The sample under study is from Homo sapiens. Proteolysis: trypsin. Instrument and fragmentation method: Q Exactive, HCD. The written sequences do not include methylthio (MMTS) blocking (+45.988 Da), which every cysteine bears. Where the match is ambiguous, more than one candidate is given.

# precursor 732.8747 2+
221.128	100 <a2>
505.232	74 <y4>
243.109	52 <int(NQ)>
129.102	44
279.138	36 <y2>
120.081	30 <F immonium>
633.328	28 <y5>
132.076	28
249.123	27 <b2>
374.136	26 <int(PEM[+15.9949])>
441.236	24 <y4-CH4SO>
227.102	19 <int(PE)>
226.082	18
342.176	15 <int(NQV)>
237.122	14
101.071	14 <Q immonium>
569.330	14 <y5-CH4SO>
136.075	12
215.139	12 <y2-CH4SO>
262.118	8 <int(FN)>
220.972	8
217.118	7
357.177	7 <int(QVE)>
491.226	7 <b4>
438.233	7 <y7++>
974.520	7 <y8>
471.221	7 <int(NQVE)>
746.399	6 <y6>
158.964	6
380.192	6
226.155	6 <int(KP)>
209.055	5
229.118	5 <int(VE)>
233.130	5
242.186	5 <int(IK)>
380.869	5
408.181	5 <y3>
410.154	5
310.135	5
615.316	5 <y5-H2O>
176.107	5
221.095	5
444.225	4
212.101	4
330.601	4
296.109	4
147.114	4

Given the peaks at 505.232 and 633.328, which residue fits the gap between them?
They sit 128.096 apart, and that matches lysine (K) (residue mass 128.095).

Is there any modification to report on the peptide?
Yes (oxidation on M11).

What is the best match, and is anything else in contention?
TFNQVEIKPEM[+15.9949]I
Confidence: very high, 99%
Runners-up: nothing close

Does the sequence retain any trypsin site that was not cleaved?
Missed sites: 0.